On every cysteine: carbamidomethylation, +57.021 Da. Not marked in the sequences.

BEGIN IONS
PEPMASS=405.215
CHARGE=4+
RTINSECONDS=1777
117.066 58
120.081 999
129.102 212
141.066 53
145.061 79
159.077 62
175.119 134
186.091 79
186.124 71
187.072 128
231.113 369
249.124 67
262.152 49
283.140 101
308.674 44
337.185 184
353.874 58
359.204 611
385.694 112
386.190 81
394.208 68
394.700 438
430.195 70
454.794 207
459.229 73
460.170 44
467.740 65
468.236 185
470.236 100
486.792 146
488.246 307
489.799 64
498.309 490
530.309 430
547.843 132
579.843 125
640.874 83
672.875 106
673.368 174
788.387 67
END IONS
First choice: SGEGEVSGLM(ox)RKVPR [confident, 99%]
Elemental formula: C66H116N22O23S | Backbone bonds with an ion: 7 of 14 | From protein: Transcription intermediary factor 1-beta (TRIM28, Q13263) | Position in protein: 473-487 | Precursor neutral mass: 1616.831 Da | Residues the ladder does not order: S1-G2, G4-E5, G8-K12, V13-P14
Peak annotations: 117.066 [a2], 145.061 [b2], 175.119 [y1], 186.124 [y3++], 353.874 [y9+++], 454.794 [y8-CH4SO++], 460.170 [b5], 486.792 [y8++], 498.309 [y9-CH4SO++], 530.309 [y9++], 547.843 [y10-CH4SO++], 579.843 [y10++], 640.874 [y12-CH4SO++], 672.875 [y12++]

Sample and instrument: The sample material stems from Homo sapiens. Cleaved with trypsin. How were the ions fragmented? By HCD.